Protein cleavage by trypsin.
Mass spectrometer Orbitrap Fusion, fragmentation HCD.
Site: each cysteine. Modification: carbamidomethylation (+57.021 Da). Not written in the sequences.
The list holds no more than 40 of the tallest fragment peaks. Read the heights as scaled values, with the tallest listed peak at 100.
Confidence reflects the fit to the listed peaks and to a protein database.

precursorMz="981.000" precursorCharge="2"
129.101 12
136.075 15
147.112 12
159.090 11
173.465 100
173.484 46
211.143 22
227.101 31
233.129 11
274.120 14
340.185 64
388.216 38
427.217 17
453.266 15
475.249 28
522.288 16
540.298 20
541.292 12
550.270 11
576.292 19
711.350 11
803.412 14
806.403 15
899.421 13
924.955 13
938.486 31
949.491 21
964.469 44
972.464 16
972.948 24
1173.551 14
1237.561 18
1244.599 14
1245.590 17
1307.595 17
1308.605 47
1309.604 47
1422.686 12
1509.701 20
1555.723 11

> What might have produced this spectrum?
IPEISIADM[Oxidation]TAQVTSPSGK 0.99

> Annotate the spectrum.
y1 = 147.11 | y4 = 388.22 | y5 = 475.25 | y6 = 576.29 | y8 = 803.41 | y12 = 1237.56 | y13 = 1308.61 | y14^2 = 711.35 | b2 = 211.14 | b3 = 340.19 | b4 = 453.27 | b5 = 540.30 | y1-18 = 129.10 | y13-64 = 1244.60 | b5-18 = 522.29 | parent-17^2 = 972.46 | internal-PEIS = 427.22 | y13 M+1 = 1309.60

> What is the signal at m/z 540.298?
Ion: b5. m/z: 540.298. Corresponds to the first 5 residues (IPEIS), charge 1+.